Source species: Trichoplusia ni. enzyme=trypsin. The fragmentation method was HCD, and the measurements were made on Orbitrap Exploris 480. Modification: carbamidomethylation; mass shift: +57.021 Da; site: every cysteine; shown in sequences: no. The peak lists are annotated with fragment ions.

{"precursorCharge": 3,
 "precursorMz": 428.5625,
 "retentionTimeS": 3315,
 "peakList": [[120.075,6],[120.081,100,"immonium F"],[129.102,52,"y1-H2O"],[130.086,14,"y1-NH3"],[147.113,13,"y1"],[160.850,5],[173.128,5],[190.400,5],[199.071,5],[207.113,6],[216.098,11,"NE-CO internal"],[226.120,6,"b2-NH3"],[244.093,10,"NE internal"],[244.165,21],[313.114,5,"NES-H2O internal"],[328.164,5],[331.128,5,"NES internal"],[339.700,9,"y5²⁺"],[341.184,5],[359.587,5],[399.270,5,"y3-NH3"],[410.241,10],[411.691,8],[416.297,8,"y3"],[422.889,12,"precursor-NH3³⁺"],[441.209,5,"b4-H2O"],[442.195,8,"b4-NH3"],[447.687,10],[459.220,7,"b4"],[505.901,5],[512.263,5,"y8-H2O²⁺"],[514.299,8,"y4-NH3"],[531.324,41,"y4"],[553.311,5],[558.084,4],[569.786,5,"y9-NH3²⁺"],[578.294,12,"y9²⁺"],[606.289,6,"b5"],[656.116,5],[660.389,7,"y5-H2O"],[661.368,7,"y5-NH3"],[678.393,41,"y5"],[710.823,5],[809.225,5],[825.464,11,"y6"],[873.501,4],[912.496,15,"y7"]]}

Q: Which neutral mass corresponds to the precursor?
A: Using (m/z − 1.00728) × 3, the mass is 1282.666 Da.

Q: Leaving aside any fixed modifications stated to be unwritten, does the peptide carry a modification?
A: No.

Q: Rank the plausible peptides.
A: KNESFFDRLK, probability 99%

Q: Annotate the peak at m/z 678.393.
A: m/z 678.393 is due to y5, that is, the last 5 residues (FDRLK), charge 1+.

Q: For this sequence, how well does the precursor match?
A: The calculated m/z comes out at 428.5629, for an error of -1.0 ppm.

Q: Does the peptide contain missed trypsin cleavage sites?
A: No cut occurred after K1 and R8, so the count is 2.

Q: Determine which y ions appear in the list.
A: y1, y3, y4, y5, y6, y7 and y9.